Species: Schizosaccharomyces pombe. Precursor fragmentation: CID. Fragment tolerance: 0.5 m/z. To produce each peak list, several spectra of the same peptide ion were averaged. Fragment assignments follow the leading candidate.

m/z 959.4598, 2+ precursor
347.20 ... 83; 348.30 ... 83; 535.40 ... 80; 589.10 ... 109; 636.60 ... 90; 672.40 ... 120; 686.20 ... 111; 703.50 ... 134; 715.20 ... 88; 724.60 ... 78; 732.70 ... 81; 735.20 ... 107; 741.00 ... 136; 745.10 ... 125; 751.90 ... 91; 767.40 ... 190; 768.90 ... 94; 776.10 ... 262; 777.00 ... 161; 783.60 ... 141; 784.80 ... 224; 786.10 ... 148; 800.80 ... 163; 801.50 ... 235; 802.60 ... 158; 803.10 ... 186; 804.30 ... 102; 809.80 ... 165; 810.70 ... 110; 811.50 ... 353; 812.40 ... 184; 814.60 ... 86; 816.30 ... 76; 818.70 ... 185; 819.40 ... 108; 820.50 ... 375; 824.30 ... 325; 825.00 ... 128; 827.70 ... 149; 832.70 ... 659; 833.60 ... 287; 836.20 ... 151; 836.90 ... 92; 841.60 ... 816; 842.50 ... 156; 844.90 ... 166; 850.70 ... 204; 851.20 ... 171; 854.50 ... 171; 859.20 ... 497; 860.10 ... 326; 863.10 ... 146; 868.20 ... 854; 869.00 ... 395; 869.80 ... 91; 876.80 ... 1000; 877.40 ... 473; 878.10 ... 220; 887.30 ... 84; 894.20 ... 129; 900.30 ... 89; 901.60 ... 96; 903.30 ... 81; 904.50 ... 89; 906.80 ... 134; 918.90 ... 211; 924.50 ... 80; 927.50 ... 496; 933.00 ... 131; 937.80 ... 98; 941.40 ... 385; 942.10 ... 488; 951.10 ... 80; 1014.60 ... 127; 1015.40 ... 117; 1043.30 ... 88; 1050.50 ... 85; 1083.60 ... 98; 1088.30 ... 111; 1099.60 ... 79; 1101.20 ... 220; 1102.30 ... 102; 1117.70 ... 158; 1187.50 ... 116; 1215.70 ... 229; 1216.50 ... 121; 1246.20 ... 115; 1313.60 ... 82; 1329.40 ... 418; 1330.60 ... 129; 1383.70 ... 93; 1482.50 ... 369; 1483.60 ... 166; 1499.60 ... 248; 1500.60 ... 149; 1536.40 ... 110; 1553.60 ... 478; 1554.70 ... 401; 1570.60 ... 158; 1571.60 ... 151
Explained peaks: y6 672.40 | y8 900.30 | y12 1329.40 | y14 1499.60 | y15 1570.60 | y16²⁺ 859.20 | b6 589.10 | b13 1383.70 | b14 1482.50 | b15 1553.60 | b16²⁺ 841.60 | b17²⁺ 876.80 | b7-NH3 686.20 | b9-NH3 887.30 | b11-H2O 1099.60 | y12 13C 1330.60 | b14 13C 1483.60 | y14 13C 1500.60 | b15 13C 1554.70 | y15 13C 1571.60
Best match: ISM[Oxidation]AGLNNSNVEHVAQAF
Match confidence: 99%
Alternatives: none
Modifications: oxidation on M3
Formula: C81H128N24O28S
Calculated monoisotopic mass: 1916.9051 Da
Explained intensity: 28%
From protein: Aspartate aminotransferase, cytoplasmic (aat2, O42652)
Taxon: Schizosaccharomyces pombe
Order not shown by the fragments: I1-S2, G5-L6, N7-N10, V11-E12